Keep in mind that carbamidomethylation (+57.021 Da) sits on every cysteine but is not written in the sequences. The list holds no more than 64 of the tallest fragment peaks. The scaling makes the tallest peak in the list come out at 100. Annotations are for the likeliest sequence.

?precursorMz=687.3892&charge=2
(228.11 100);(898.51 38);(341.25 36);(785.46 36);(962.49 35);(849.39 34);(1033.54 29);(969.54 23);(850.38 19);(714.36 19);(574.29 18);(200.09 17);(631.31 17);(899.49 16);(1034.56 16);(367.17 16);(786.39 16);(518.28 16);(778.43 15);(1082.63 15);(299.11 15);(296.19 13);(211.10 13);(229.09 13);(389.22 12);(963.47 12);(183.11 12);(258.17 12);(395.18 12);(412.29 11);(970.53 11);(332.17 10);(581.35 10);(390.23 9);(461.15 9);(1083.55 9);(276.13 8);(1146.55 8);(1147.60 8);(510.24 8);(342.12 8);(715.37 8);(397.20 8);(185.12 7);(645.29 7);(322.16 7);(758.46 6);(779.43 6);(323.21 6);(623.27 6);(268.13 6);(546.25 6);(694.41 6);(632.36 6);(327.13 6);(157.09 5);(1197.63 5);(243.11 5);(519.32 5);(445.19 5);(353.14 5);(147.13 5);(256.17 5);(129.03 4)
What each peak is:
  147.13 y1
  276.13 y2
  389.22 y3
  518.28 y4
  631.31 y5
  778.43 y6
  849.39 y7
  962.49 y8
  1033.54 y9
  1146.55 y10
  574.29 y10²⁺
  228.11 b2
  341.25 b3
  412.29 b4
  129.03 y1-H2O
  258.17 y2-H2O
  211.10 b2-NH3
  395.18 b4-NH3
  200.09 a2
  519.32 y4 iso1
  632.36 y5 iso1
  779.43 y6 iso1
  850.38 y7 iso1
  963.47 y8 iso1
  1034.56 y9 iso1
Matches: {"INLALAM(+15.99)LEIEK": "99%"}
PTMs: oxidation on M7; Calculated mass: 1372.7636 Da; Explained intensity: 53%; Bond coverage: 10 of 11; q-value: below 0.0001; Species: Trichodesmium erythraeum; Observed mass: 1372.764 Da

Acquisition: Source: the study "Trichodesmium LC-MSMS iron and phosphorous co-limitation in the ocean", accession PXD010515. The biological material was derived from Trichodesmium erythraeum IMS101. Sample details: strain: IMS101. The protease here was trypsin. Which instrument? Orbitrap Fusion. The fragment scans are low resolution (about ±0.5 m/z).